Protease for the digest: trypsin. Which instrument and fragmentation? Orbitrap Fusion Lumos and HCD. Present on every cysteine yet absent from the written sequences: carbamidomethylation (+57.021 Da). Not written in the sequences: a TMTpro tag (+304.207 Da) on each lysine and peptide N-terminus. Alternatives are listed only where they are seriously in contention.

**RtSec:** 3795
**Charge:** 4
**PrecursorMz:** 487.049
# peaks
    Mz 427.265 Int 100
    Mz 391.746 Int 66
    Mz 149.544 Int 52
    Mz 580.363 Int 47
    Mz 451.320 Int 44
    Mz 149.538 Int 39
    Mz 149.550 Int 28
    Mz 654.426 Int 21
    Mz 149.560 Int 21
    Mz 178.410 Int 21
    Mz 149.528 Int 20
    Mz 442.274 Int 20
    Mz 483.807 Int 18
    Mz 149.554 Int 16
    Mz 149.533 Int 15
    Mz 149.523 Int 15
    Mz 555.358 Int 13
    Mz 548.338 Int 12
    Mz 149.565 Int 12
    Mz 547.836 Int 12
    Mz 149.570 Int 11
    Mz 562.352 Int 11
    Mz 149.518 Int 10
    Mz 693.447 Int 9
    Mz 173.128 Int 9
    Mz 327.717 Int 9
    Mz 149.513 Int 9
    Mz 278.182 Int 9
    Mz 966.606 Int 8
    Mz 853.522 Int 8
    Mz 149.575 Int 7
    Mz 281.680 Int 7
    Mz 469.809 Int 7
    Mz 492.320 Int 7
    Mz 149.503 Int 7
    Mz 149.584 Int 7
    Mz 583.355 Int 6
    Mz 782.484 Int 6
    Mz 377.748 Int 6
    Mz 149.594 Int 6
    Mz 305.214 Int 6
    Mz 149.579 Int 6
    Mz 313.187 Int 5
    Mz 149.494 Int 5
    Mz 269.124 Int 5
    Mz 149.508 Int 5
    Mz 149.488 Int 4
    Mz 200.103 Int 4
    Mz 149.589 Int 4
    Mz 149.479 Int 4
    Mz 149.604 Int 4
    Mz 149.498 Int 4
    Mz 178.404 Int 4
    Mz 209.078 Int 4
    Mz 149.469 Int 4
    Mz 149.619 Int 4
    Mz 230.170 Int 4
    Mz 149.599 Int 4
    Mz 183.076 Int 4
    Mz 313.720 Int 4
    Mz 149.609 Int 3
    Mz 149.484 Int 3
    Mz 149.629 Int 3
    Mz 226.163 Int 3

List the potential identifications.
HLVQALQASLEK
Confidence: 99%

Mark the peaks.
451.320 y1; 226.163 y1++; 580.363 y2; 693.447 y3; 442.274 b1; 555.358 b2; 278.182 b2++; 654.426 b3; 327.717 b3++; 782.484 b4; 391.746 b4++; 853.522 b5; 427.265 b5++; 966.606 b6; 483.807 b6++; 547.836 b7++; 583.355 b8++; 562.352 y2-H2O; 281.680 y2-H2O++; 200.103 int(QA); 313.187 int(QAL); 305.214 whole tag; 548.338 b7++ iso1

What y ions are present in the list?
y1, y2 and y3.

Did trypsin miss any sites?
Zero.

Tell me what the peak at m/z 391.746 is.
m/z 391.746 is identified as b4++, representing the first 4 residues (HLVQ), charge 2+.